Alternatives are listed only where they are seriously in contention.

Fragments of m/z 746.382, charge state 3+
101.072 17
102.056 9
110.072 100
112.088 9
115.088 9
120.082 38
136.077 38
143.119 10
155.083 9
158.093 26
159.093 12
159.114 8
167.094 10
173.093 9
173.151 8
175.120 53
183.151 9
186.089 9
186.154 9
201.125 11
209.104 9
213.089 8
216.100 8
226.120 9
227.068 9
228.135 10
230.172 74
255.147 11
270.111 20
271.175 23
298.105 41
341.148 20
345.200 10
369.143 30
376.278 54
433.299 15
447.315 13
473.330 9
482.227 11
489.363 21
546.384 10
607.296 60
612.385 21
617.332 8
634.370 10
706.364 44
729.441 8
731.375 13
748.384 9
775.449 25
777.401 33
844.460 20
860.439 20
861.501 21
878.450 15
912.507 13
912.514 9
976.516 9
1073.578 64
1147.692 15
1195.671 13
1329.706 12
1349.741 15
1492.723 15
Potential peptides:
  [+229.1629]-DFDVATNATPDQVQALFR [very high, 99%]
PTMs: a TMT 6/10/11-plex tag on the N-terminus
Elemental formula: C96[13C]4H154N25[15N]O32
Matched intensity: 40%
Bonds covered: 9 of 17
Species: Cupriavidus necator
Residues whose order the peaks leave open: F2-D3, N7-T9, P10-D11, Q12-V13, Q14-F17
Peak assignments:
101.072  Imm-Q
112.088  Imm-R-NH3
120.082  Imm-F
158.093  y1-NH3
175.120  y1
230.172  whole tag
341.148  internal PDQ
345.200  b1
607.296  b3
634.370  y5
706.364  b4
777.401  b5
860.439  b6-H2O
861.501  y7
878.450  b6
1073.578  y9

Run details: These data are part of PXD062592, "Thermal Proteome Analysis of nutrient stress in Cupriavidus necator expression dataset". This sample is of Cupriavidus necator H16 origin. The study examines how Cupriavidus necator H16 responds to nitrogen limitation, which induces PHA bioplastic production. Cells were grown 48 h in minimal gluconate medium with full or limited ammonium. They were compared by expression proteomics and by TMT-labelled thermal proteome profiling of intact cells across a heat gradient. Conditions of this sample: strain: H16; material: cells. Peptides were generated by digestion with trypsin. Measured on Q Exactive. Note that fragments of known charge are reported as if singly charged.